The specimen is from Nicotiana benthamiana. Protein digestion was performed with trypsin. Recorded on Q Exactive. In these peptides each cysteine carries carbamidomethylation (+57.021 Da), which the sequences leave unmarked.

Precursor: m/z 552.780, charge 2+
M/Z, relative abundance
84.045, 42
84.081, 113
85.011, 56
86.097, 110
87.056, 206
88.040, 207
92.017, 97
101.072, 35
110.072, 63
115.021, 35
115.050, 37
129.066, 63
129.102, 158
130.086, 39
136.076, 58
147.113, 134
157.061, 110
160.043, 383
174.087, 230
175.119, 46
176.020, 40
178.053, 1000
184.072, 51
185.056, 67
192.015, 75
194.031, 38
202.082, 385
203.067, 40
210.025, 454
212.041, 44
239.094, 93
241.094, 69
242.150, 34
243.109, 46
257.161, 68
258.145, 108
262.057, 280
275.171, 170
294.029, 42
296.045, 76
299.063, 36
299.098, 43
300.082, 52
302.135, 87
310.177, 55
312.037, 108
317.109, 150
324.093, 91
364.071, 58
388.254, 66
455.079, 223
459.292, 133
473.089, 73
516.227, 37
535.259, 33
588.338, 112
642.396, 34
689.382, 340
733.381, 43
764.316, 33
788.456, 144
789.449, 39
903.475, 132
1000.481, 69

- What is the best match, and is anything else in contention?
  NSDVTEAIQK
Assignment confidence: 99%

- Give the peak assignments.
  202.082 [b2], 689.382 [y6], 174.087 [a2], 88.040 [imm(D)], 87.056 [a1], 275.171 [y2], 129.102 [y1-H2O], 317.109 [b3], 788.456 [y7], 147.113 [y1], 459.292 [y4], 903.475 [y8], 84.081 [imm(K-NH3)], 588.338 [y5], 86.097 [imm(L/I)], 258.145 [y2-NH3], 302.135 [int(SDV)], 257.161 [y2-H2O], 185.056 [b2-NH3], 388.254 [y3], 300.082 [b3-NH3], 184.072 [b2-H2O], 299.098 [b3-H2O], 84.045 [imm(E-H2O)], 130.086 [y1-NH3], 101.072 [imm(Q)]

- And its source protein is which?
  ERBB-3 BINDING PROTEIN 1 (LOC104237038, A0A1U7XEV9, Nicotiana sylvestris), residues 161 to 170 (not unique: other genes encoding it, 4).